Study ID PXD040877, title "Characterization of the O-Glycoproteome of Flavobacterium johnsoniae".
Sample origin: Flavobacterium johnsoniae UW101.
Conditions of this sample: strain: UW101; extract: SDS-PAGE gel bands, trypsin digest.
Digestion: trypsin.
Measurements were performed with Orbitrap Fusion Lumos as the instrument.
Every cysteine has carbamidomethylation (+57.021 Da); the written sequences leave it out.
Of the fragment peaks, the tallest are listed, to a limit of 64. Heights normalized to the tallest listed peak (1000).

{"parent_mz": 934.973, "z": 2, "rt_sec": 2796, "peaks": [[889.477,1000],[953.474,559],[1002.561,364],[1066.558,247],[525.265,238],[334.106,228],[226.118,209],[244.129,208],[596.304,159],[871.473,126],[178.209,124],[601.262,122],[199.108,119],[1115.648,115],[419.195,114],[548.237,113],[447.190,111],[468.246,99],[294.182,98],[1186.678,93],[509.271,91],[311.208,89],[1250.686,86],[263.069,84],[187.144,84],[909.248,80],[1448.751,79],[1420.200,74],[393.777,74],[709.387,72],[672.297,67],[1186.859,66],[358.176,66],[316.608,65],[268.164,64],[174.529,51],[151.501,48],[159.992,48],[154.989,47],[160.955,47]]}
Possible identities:
1. AATIDM[Oxidation]AIIPM[Oxidation]LAGSSFK, probability 99%
Bond coverage: 9 of 17
Taxon: Flavobacterium johnsoniae
Order taken from the database: A1-T3, I4-M6, A7-I8, P10-M11, F17-K18
Annotated peaks:
226.12	b3-H2O
244.13	b3
294.18	y2
334.11	int. DM[Oxidation]A
447.19	int. IDM[Oxidation]A
468.25	y4
525.27	y5
596.30	y6
601.26	b6-H2O
672.30	b7-H2O
709.39	y7
889.48	y9-CH4SO
953.47	y9
1002.56	y10-CH4SO
1066.56	y10
1115.65	y11-CH4SO
1186.68	y12-CH4SO
1250.69	y12
1448.75	y14-CH4SO